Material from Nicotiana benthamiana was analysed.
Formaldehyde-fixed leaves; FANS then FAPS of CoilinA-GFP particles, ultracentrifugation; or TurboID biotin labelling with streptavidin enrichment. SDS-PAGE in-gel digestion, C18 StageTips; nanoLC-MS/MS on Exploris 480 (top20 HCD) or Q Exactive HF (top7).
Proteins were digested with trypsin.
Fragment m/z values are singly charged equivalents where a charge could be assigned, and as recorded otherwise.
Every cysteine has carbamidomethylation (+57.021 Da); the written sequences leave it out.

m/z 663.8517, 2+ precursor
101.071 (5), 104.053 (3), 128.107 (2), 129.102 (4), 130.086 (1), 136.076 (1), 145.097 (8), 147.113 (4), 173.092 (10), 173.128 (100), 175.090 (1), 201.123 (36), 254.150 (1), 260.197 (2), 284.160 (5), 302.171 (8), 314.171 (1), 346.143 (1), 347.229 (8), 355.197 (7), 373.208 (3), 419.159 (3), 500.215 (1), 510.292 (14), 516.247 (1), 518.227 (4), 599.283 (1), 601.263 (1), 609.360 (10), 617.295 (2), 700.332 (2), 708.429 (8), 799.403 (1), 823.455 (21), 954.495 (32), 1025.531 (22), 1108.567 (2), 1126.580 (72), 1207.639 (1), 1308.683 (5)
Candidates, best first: {"TVTAMDVVYSLK": "99%"}
PTMs: none; Intensity explained: 94%; Bonds covered: 10 of 11
Explained peaks: 147.113 -> y1+, 260.197 -> y2+, 347.229 -> y3+, 510.292 -> y4+, 609.360 -> y5+, 708.429 -> y6+, 823.455 -> y7+, 954.495 -> y8+, 1025.531 -> y9+, 1126.580 -> y10+, 201.123 -> b2+, 302.171 -> b3+, 373.208 -> b4+, 129.102 -> y1-H2O+, 130.086 -> y1-NH3+, 1108.567 -> y10-H2O+, 1207.639 -> y11-H2O+, 284.160 -> b3-H2O+, 355.197 -> b4-H2O+, 601.263 -> b6-H2O+, 700.332 -> b7-H2O+, 799.403 -> b8-H2O+, 173.128 -> a2+, 145.097 -> TA-CO internal, 173.092 -> TA internal, 314.171 -> DVV internal, 346.143 -> MDV internal, 419.159 -> TAMD internal, 104.053 -> Imm-M, 136.076 -> Imm-Y